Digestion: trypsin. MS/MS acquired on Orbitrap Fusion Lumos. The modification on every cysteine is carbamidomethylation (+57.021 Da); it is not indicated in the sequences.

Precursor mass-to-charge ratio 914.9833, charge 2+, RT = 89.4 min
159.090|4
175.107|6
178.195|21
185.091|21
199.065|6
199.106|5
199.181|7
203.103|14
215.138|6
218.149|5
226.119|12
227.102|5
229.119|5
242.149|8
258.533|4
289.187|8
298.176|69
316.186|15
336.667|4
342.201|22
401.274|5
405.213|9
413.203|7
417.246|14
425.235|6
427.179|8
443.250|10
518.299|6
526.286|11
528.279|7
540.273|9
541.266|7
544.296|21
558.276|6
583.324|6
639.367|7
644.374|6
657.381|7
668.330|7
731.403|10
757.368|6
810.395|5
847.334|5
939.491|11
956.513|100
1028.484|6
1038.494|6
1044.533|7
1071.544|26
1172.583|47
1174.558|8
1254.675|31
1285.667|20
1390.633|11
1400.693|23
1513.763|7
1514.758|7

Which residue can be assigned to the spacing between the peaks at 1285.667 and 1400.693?
The spacing of 115.026 matches aspartate (D), whose residue mass is 115.027.

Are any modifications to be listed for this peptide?
No, none to report.

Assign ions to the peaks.
y2 +AK at 218.149 | y3 +A at 289.187 | y4 +Q at 417.246 | y6 +VQ at 644.374 | y7 +S at 731.403 | y9 +PQ at 956.513 | y10 +D at 1071.544 | y11 +T at 1172.583 | y12 +I at 1285.667 | y13 +D at 1400.693 | y14 +L at 1513.763 | b2 +TT at 203.103 | b3 +L at 316.186 | b5 +LD at 544.296 | b6 +I at 657.381 | y5-NH3 at 528.279 | y9-NH3 at 939.491 | b2-H2O at 185.091 | b3-H2O at 298.176 | b5-H2O at 526.286 | b6-H2O at 639.367 | a2 at 175.107 | internal TL at 215.138 | internal PQ at 226.119 | internal LD at 229.119 | internal LLD at 342.201 | internal TLLD at 443.250 | internal PQSVQ at 540.273 | y14 isotope at 1514.758

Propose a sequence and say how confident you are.
1. TTLLDITDPQSVQQAAK (99%)

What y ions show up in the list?
y2, y3, y4, y6, y7, y9, y10, y11, y12, y13 and y14.